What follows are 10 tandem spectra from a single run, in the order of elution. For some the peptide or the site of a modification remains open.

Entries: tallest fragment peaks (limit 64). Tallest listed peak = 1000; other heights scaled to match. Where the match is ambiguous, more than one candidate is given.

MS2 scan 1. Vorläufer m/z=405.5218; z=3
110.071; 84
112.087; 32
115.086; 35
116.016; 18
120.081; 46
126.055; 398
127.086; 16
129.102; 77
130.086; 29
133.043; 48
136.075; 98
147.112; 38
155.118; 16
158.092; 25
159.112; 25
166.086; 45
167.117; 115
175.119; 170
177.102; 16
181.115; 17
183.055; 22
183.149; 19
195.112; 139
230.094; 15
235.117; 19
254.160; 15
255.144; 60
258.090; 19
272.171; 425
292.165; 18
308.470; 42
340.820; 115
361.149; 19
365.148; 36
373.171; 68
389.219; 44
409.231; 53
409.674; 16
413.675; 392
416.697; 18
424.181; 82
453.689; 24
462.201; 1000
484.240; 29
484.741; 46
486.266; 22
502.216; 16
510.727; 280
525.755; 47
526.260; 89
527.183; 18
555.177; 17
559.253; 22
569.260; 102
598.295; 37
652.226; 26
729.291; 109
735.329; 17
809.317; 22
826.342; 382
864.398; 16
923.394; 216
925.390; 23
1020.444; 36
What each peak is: 110.07 [Imm-H], 112.09 [Imm-R-17], 133.04 [Imm-C(cam)], 158.09 [y1-17], 167.12 [a2], 175.12 [y1], 177.10 [b2-18], 195.11 [b2], 230.09 [internal-PC(+57.02)-28], 235.12 [internal-HP], 254.16 [y2-18], 255.14 [y2-17], 258.09 [internal-PC(+57.02)], 272.17 [y2], 292.17 [b3], 308.47 [y7(3+)], 340.82 [y8(3+)], 365.15 [y5(2+)], 373.17 [y9(3+)], 389.22 [b4], 409.23 [y3], 413.68 [y6(2+)], 453.69 [y7-17(2+)], 462.20 [y7(2+)], 486.27 [b5], 502.22 [y8-17(2+)], 510.73 [y8(2+)], 555.18 [internal-PC(+57.02)C(+57.02)H], 559.25 [y9(2+)], 569.26 [y4], 652.23 [internal-PPC(+57.02)C(+57.02)H], 729.29 [y5], 809.32 [y6-17], 826.34 [y6], 923.39 [y7], 1020.44 [y8]
Candidate: PPPPPC(+57.02)C(+57.02)HPR
Assignment confidence: secure
Modified residues: carbamidomethylation on C6 and carbamidomethylation on C7
Mass error: -4.0 ppm
Cleavage: one end was not made by the enzyme
Residues the ladder does not order: none

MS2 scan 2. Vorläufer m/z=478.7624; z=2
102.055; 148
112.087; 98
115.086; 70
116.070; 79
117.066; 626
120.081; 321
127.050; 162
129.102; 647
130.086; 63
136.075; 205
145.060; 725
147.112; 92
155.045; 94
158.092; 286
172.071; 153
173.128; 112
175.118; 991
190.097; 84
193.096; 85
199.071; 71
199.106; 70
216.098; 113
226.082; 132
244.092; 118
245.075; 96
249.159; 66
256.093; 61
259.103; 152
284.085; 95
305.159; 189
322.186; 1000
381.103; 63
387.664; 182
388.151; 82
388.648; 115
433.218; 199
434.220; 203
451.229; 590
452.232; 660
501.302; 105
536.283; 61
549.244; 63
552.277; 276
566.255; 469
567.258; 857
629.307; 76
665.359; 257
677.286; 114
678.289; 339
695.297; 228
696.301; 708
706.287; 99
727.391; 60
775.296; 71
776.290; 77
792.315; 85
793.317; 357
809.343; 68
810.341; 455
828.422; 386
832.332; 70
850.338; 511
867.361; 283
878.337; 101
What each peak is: 112.09 [Imm-R-17], 136.08 [Imm-Y], 158.09 [y1-17], 175.12 [y1], 552.28 [y4], 665.36 [y5], 828.42 [y6]
Candidate: KYLP(+15.99)TYR
Assignment confidence: favoured

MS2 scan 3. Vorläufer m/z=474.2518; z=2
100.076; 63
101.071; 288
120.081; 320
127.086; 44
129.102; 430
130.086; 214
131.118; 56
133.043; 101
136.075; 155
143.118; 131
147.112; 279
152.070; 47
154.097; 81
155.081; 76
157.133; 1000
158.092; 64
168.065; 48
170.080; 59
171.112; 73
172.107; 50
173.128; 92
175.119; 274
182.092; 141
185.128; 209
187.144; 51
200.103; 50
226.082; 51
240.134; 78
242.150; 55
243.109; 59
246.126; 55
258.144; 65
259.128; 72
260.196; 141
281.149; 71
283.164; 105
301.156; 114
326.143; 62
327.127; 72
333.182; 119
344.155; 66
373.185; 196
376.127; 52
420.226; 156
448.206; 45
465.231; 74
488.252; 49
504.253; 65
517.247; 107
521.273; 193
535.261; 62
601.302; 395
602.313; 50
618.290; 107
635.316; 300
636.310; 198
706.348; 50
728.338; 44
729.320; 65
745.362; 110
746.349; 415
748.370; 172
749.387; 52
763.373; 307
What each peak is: 101.07 [Imm-Q], 129.10 [y1-18], 130.09 [y1-17], 133.04 [Imm-C(cam)], 147.11 [y1], 260.20 [y2], 618.29 [y5-17], 635.32 [y5], 748.37 [y6]
Candidate: KAP(+15.99)C(+57.02)SQIK
Assignment confidence: uncertain
Competing matches: ALQSQSWK [outside chance]
Another sequence also explains some of the peaks.

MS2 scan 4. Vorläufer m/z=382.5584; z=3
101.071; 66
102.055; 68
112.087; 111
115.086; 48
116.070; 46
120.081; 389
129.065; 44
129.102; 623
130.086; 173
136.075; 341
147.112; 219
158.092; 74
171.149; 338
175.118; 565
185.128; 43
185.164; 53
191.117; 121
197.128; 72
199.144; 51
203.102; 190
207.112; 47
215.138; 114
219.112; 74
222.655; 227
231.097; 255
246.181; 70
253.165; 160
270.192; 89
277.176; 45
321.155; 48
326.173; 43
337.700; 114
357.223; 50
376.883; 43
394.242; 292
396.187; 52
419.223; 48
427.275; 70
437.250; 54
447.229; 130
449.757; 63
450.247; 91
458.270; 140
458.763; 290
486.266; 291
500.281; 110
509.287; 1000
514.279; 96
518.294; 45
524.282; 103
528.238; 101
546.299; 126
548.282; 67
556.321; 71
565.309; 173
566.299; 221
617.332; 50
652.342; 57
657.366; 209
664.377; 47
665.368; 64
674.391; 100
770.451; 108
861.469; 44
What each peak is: 129.10 [y1-18], 130.09 [y1-17], 147.11 [y1], 337.70 [y8(2+)], 394.24 [y9(2+)], 419.22 [y5], 500.28 [y6-18], 518.29 [y6], 657.37 [y8-17], 674.39 [y8], 770.45 [y9-17]
Candidate: GNALLVGVGGTGK as its M+3 isotope
Assignment confidence: uncertain

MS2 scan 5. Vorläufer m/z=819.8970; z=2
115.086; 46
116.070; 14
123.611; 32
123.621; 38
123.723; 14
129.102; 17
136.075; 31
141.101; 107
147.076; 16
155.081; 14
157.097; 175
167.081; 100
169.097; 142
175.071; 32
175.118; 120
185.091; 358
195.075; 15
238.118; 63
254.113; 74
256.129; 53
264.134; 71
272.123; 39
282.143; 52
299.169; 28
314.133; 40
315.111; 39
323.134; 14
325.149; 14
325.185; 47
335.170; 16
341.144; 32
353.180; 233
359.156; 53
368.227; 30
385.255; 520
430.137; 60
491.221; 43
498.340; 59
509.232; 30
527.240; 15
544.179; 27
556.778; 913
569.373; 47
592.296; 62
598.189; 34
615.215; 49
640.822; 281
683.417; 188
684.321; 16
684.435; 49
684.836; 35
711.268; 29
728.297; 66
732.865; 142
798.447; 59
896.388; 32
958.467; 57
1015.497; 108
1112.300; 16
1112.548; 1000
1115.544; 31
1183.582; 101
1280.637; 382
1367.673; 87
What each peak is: 141.10 [internal-PA-28], 147.08 [a2], 155.08 [internal-PG], 157.10 [internal-SP-28], 167.08 [internal-SP-18], 169.10 [internal-PA], 175.07 [b2], 175.12 [y1], 185.09 [internal-SP], 238.12 [internal-SPA-18], 254.11 [b3-18], 256.13 [internal-SPA], 264.13 [internal-PSP-18], 272.12 [b3], 282.14 [internal-PSP], 299.17 [internal-NAI], 315.11 [internal-PGC(+57.02)], 341.14 [b4-18], 353.18 [internal-PSPA], 359.16 [b4], 368.23 [y3-17], 385.26 [y3], 430.14 [internal-PGC(+57.02)D], 498.34 [y4], 509.23 [b6-18], 527.24 [b6], 544.18 [internal-PGC(+57.02)DN], 556.78 [y10(2+)], 569.37 [y5], 592.30 [y11(2+)], 615.22 [internal-PGC(+57.02)DNA], 640.82 [y12(2+)], 683.42 [y6], 732.87 [y14(2+)], 798.45 [y7], 958.47 [y8], 1015.50 [y9], 1112.55 [y10], 1183.58 [y11], 1280.64 [y12], 1367.67 [y13]
Candidate: SSPSPAPGC(+57.02)DNAIPLR
Assignment confidence: secure
Modified residues: carbamidomethylation on C9
Mass error: -2.3 ppm
Cleavage: one end was not made by the enzyme
Residues the ladder does not order: P14-L15

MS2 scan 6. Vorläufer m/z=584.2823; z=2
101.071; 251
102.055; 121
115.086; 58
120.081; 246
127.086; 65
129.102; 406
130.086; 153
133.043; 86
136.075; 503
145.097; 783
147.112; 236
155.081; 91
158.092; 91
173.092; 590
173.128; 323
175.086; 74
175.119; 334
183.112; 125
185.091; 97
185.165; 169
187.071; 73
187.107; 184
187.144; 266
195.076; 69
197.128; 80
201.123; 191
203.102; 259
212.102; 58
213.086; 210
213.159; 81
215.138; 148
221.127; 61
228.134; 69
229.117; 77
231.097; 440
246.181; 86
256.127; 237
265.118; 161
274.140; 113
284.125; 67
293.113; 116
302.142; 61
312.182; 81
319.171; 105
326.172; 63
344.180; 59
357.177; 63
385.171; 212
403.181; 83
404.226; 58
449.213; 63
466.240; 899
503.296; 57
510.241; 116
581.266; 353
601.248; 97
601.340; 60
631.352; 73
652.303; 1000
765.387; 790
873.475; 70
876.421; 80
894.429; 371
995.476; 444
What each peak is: 102.06 [Imm-E], 129.10 [y1-18], 130.09 [y1-17], 145.10 [a2], 147.11 [y1], 155.08 [b2-18], 173.09 [b2], 256.13 [b3-18], 274.14 [b3], 385.17 [b4-18], 403.18 [b4], 765.39 [y6], 876.42 [y7-18], 894.43 [y7], 995.48 [y8]
Candidate: TATEEDVKM(+15.99)K
Assignment confidence: uncertain

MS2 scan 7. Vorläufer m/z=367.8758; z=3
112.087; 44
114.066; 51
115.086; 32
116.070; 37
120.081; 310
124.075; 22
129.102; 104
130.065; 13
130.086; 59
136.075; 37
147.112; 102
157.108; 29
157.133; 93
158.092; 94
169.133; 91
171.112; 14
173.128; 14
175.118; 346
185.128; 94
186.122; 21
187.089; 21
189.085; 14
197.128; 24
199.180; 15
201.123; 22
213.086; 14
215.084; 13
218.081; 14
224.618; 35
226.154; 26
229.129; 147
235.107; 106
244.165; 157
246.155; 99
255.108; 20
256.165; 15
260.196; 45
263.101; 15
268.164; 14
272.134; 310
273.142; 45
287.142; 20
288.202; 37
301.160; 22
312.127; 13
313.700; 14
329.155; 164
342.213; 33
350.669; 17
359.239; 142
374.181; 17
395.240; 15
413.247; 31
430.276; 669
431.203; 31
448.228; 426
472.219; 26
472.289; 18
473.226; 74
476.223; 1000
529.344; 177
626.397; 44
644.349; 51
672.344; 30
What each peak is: 112.09 [Imm-R-17], 120.08 [Imm-F], 157.11 [y1-18], 157.13 [internal-AL-28], 158.09 [y1-17], 169.13 [internal-PV-28], 171.11 [internal-VA], 175.12 [y1], 185.13 [internal-AL], 197.13 [internal-PV], 229.13 [y2-17], 246.16 [y2], 255.11 [b2-17], 256.17 [internal-ALA], 268.16 [internal-PVA], 272.13 [b2], 287.14 [b5(2+)], 301.16 [a3], 312.13 [b3-17], 313.70 [y6(2+)], 329.16 [b3], 342.21 [y3-17], 359.24 [y3], 413.25 [y4-17], 430.28 [y4], 448.23 [a4], 476.22 [b4], 529.34 [y5], 626.40 [y6], 644.35 [a6], 672.34 [b6]
Candidate: RN(+0.98)GFPVALAR
Assignment confidence: probable
Modified residues: deamidation on N2
Mass error: -3.2 ppm
Residues the ladder does not order: R1-N2

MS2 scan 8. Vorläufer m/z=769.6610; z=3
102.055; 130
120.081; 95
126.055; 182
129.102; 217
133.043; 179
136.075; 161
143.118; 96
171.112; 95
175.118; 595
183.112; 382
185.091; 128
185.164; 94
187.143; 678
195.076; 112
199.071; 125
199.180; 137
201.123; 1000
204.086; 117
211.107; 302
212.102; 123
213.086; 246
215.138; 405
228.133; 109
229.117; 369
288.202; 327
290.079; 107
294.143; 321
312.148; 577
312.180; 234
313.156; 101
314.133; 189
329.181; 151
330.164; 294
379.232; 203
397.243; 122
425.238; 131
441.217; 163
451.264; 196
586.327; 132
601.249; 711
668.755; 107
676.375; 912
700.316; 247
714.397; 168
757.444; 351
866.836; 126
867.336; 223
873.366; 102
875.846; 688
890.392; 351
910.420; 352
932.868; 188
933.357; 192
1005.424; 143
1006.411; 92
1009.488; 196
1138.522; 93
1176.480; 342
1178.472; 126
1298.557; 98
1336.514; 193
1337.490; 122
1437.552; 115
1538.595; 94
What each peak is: 102.06 [a1], 133.04 [Imm-C(cam)], 175.12 [y1], 185.09 [internal-PD-28], 187.14 [internal-TI-28], 201.12 [a2], 211.11 [b2-18], 212.10 [internal-NP], 213.09 [internal-PD], 215.14 [internal-TI], 228.13 [internal-IN], 229.12 [b2], 290.08 [internal-C(+57.02)E], 312.18 [y2], 314.13 [internal-PDT], 329.18 [internal-TIN], 330.16 [b3], 425.24 [b4-18], 441.22 [y3], 601.25 [y4], 668.76 [y10(2+)], 700.32 [y5], 866.84 [y14-18(2+)], 867.34 [y14-17(2+)], 873.37 [y6-17], 875.85 [y14(2+)], 890.39 [y6], 932.87 [y15(2+)], 1005.42 [y7], 1176.48 [y9], 1336.51 [y10], 1437.55 [y11], 1538.60 [y12]
Candidate: EVTINPDTTC(+57.02)GNDW(+3.99)VC(+57.02)EHR
Assignment confidence: probable
Modified residues: carbamidomethylation on C10, oxidation to kynurenine on W14 and carbamidomethylation on C16
Mass error: -3.5 ppm
Residues the ladder does not order: E1-V2, P6-D7, G11-N12

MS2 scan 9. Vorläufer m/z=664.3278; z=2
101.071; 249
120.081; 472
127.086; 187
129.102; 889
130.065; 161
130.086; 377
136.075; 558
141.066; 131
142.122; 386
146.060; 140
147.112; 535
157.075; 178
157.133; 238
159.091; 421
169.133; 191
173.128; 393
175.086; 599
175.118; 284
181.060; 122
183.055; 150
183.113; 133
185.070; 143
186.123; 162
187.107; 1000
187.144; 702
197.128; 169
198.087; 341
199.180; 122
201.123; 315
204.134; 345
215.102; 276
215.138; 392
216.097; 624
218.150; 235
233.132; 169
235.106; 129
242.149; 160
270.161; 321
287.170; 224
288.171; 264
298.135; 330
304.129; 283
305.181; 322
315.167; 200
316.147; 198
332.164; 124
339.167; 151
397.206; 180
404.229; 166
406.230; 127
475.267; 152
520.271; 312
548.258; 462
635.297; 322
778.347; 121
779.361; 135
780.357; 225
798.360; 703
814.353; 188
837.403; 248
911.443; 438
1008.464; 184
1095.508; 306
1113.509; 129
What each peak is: 129.10 [y1-18], 130.09 [y1-17], 136.08 [Imm-Y], 147.11 [y1], 159.09 [Imm-W], 186.12 [y2-18], 187.11 [y2-17], 187.14 [a2], 197.13 [b2-18], 198.09 [internal-NT-18], 204.13 [y2], 215.14 [b2], 216.10 [internal-NT], 287.17 [y3-18], 304.13 [internal-TW(+15.99)], 305.18 [y3], 406.23 [y4], 520.27 [y5], 548.26 [y9-18(2+)], 635.30 [y6], 780.36 [y7-18], 798.36 [y7], 911.44 [y8], 1095.51 [y9-18], 1113.51 [y9]
Candidate: ITW(+15.99)LYDNTTGK
Assignment confidence: probable
Modified residues: oxidation on W3
Mass error: -3.4 ppm
Residues the ladder does not order: I1-T2

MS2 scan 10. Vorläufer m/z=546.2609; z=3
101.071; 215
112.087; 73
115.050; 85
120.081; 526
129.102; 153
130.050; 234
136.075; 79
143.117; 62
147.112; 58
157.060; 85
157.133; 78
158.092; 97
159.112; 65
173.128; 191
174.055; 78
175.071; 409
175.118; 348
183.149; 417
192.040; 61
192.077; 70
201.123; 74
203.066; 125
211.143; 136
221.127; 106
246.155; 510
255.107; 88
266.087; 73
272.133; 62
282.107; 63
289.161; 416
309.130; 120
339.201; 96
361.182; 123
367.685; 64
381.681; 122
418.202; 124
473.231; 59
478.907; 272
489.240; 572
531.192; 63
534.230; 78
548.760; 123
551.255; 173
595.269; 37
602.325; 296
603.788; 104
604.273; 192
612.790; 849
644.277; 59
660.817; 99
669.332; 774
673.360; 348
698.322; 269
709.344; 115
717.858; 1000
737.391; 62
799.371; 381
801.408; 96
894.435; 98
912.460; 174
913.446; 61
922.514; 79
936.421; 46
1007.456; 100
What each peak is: nothing assigned
Candidate: no confident match

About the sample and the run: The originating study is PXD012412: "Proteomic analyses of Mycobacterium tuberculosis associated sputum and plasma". Species listed for the study: Mycobacterium tuberculosis and Homo sapiens. Sample conditions: extract: FASP tryptic digest. Digestion enzyme: trypsin. Mass spectrometer: Q Exactive. Fragmentation method: HCD.